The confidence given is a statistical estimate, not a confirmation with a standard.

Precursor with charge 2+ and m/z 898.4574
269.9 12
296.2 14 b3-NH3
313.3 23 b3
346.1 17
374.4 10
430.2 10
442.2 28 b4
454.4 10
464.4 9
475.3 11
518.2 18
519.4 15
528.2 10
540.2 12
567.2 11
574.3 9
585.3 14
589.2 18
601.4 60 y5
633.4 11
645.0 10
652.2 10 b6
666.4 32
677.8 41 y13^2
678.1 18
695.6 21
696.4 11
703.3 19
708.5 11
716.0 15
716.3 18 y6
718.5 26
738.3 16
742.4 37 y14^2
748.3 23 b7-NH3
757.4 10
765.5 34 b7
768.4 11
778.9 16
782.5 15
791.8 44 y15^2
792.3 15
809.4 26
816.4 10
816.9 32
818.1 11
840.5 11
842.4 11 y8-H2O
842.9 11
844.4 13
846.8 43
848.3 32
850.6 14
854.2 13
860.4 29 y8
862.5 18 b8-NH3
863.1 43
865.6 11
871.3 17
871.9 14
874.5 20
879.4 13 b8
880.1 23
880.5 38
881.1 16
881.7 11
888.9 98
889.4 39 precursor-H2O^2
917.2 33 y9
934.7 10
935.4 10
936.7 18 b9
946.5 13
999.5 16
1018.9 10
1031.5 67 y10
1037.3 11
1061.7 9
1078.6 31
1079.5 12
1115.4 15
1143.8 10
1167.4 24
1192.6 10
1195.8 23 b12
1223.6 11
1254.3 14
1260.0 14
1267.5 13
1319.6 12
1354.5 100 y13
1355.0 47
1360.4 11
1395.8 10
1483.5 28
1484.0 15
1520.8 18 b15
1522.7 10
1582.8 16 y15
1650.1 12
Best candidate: NVVEPLINGGSDPEVTR (confidence 99%)
PTMs: none
Calculated mass: 1794.9112 Da
Explained intensity: 35%
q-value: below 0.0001
Protein: Uncharacterized protein (AB1Y20_000524, A0AB34K5K9)
Taxon: Prymnesium parvum
Order not shown by the fragments: N1-V2, P5-L6, G10-S11, P13-V15, T16-R17

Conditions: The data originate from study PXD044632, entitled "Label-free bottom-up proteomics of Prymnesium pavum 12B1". The sample is from Prymnesium parvum. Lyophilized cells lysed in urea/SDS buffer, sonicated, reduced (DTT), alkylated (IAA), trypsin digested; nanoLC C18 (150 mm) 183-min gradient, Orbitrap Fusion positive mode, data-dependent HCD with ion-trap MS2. Recorded for this sample: strain: 12B1; material: lyophilized cell pellet; extract: tryptic peptides (urea/SDS lysate). Proteins were digested with trypsin. Run on Orbitrap Fusion, fragmented with CID. Fragment tolerance: 0.5 m/z.